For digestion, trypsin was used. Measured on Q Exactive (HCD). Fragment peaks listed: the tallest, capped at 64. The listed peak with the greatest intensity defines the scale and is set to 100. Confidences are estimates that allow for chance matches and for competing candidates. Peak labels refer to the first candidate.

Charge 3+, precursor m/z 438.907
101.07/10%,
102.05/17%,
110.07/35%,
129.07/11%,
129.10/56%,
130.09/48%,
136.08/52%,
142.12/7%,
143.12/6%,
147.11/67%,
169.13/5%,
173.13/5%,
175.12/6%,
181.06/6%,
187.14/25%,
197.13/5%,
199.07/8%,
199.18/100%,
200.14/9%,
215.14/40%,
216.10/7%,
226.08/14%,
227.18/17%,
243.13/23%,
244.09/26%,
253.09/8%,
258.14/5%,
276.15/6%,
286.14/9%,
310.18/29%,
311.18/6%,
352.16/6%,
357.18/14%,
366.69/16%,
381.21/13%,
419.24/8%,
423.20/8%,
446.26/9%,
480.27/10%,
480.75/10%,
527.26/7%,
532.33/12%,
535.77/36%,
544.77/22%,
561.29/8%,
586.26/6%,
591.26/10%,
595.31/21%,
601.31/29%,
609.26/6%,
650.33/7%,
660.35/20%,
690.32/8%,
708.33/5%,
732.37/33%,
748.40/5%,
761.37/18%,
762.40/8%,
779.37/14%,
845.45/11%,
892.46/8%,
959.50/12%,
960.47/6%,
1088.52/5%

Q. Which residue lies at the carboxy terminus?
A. The residue is lysine (K).

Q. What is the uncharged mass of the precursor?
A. That works out to 1313.699 Da: (m/z − 1.00728) × 3.

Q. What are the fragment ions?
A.
199.18,a_2
147.11,y_1
129.10,y_1-H2O
136.08,imm(Y)
130.09,y_1-NH3
215.14,int. IE-CO
535.77,y_9-H2O 2+
110.07,imm(H)
732.37,y_6
601.31,y_10 2+
310.18,y_2
244.09,int. EN
243.13,int. IE
544.77,y_9 2+
595.31,y_5
102.05,imm(E)
227.18,b_2
366.69,y_6 2+
226.08,int. EN-H2O
357.18,int. IEN
381.21,y_3
959.50,y_8
845.45,y_7
286.14,int. DVA
253.09,int. HD
423.20,int. HDVA
216.10,int. EN-CO
352.16,int. HDV

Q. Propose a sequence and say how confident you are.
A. IIENLHDVAYK
Probability: 99%

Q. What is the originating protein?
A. Cytochrome b-c1 complex subunit 2, mitochondrial (Uqcrc2, Q9DB77), residues 173 to 183.

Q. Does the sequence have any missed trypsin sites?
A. There are none.

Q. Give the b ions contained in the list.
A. b2.